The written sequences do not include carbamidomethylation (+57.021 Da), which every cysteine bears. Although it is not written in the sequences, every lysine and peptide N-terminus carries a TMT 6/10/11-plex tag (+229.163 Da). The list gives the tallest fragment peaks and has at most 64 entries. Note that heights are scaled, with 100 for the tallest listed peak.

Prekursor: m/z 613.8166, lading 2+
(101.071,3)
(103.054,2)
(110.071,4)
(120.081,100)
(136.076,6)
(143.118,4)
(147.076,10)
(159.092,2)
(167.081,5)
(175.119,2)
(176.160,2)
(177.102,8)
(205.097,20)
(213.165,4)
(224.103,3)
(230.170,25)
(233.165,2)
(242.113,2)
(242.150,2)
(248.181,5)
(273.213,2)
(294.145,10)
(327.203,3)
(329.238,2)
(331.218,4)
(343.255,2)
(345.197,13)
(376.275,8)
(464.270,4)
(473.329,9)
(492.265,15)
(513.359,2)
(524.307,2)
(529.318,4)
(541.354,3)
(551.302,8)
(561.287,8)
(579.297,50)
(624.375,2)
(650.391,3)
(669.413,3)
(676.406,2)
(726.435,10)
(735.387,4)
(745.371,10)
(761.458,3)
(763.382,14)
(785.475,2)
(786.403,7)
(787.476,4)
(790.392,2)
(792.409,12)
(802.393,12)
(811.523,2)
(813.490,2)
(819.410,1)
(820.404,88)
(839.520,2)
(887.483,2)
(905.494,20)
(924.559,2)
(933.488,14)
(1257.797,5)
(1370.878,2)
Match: DFSPSGIFGA
Probability: 0.99
Could also be: -
Elemental formula: C54[13C]4H84N11[15N]O17 | Theoretical neutral mass: 1225.6182 Da | Bonds covered: 7 of 9 | Protein match: ATP synthase F(0) complex subunit f, mitochondrial (ATP5MF, P56134) | Protein positions: 34-43 | Measured neutral mass: 1225.619 Da | Order not shown by the fragments: P4-S5, G9-A10
Annotated peaks: 147.076 is y2 +GA; 294.145 is y3 +F; 345.197 is b1 +D; 492.265 is b2 +F; 579.297 is b3 +S; 763.382 is b5 +PS; 820.404 is b6 +G; 933.488 is b7 +I; 561.287 is b3-H2O; 745.371 is b5-H2O; 802.393 is b6-H2O; 464.270 is a2; 551.302 is a3; 735.387 is a5; 792.409 is a6; 905.494 is a7; 177.102 is internal FG-CO; 205.097 is internal FG; 224.103 is internal PSG-H2O; 242.113 is internal PSG; 120.081 is immonium F; 230.170 is tag ion

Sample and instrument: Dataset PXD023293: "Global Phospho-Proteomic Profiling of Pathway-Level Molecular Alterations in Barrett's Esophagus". Organism of origin: Homo sapiens. Experimental condition: material: esophageal biopsy; multiplexed: Barrett's esophagus, paired adjacent normal and non-Barrett's control biopsies. For digestion, trypsin was used. For these measurements the instrument was Q Exactive HF-X. The software merged each recognised isotope cluster into one peak at charge 1.